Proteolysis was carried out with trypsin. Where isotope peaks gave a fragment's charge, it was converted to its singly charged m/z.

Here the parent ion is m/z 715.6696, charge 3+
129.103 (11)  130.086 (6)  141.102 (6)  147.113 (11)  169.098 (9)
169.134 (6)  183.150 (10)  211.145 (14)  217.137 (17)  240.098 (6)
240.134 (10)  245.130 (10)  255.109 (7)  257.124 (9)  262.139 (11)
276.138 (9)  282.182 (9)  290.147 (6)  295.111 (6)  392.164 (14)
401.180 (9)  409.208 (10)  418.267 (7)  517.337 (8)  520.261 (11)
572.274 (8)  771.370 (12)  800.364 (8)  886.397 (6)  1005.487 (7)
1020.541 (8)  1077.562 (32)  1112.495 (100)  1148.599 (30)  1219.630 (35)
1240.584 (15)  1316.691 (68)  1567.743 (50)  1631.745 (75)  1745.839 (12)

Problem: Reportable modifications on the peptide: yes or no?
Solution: Yes. Modification list: oxidation on M8.

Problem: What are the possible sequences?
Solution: {"GSQQLPFM[+15.9949]KPEDAQYFDK": "high"}

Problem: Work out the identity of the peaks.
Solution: {"147.113": "y1", "262.139": "y2", "409.208": "y3", "572.274": "y4", "771.370": "y6", "886.397": "y7", "1112.495": "y9", "1240.584": "y10", "1631.745": "y13", "401.180": "b4", "129.103": "y1-H2O", "130.086": "y1-NH3", "1567.743": "y13-CH4SO", "255.109": "b3-H2O", "392.164": "PFM[+15.9949] internal", "520.261": "PFM[+15.9949]K internal"}

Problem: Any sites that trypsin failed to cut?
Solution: No missed sites.

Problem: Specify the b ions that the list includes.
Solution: b4.